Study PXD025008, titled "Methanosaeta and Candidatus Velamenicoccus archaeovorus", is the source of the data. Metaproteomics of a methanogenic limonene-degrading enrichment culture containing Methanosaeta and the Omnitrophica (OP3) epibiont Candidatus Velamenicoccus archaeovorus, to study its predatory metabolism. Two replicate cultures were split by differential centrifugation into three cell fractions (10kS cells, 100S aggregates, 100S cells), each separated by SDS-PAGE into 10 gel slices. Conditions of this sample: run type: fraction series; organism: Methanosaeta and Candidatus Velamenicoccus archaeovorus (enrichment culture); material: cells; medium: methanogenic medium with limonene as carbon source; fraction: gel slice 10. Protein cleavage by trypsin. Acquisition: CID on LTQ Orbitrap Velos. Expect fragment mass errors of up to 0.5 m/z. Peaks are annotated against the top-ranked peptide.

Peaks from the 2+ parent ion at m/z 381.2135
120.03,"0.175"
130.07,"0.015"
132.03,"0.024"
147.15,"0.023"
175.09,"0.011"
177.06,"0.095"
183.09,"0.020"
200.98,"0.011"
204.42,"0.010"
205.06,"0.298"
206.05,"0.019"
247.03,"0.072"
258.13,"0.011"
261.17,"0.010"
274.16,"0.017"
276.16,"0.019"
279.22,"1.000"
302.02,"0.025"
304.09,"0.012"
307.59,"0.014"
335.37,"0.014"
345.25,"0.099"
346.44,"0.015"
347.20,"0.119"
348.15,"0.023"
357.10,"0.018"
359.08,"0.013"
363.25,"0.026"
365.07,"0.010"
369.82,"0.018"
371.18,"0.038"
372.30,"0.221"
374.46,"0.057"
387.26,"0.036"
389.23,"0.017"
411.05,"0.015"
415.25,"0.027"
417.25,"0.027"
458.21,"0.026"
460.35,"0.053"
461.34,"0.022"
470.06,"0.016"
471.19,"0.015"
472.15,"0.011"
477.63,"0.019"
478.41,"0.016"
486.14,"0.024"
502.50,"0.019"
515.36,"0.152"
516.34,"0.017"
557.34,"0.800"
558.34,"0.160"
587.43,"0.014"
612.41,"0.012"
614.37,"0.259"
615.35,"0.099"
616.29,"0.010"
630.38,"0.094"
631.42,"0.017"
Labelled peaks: 147.15 y1 | 347.20 y3 | 460.35 y4 | 557.34 y5 | 279.22 y5²⁺ | 614.37 y6 | 205.06 b2 | 302.02 b3 | 415.25 b4 | 486.14 b5 | 615.35 b6 | 177.06 a2 | 387.26 a4 | 458.21 a5 | 372.30 precursor-H2O²⁺ | 461.34 y4 13C | 558.34 y5 13C | 616.29 b6 13C
Peptide call: FGPIAEK, 99%
Chemical formula: C36H56N8O10
Precursor error: +0.7 ppm
Matched intensity: 73%
Cleavages seen: 6 of 6